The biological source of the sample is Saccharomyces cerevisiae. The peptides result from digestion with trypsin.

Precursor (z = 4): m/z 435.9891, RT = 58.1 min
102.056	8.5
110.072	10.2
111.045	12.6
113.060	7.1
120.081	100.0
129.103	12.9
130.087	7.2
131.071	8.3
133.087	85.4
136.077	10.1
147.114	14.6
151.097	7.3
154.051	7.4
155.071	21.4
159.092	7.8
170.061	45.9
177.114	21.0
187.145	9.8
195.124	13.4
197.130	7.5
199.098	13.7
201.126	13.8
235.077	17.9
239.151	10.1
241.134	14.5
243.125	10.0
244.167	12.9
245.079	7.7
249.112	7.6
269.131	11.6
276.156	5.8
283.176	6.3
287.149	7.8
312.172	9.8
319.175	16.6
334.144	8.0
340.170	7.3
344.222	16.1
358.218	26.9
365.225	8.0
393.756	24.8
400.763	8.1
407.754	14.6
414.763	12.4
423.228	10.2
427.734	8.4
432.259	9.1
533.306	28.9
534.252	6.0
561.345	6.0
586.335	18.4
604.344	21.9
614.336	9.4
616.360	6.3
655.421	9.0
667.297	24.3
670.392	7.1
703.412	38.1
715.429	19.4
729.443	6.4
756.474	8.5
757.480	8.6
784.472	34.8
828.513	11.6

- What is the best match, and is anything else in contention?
    RKPYAVVLFDEFEK [almost certain]

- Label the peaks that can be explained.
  [(120.081, "Imm-F"), (358.218, "b6^2"), (667.297, "y5"), (715.429, "b6"), (586.335, "b10-H2O^2"), (147.114, "y1"), (407.754, "b7^2"), (129.103, "y1-H2O"), (423.228, "y3"), (136.077, "Imm-Y"), (239.151, "b6^3"), (102.056, "Imm-E"), (130.087, "y1-NH3"), (616.360, "b5"), (534.252, "y4-H2O"), (276.156, "y2")]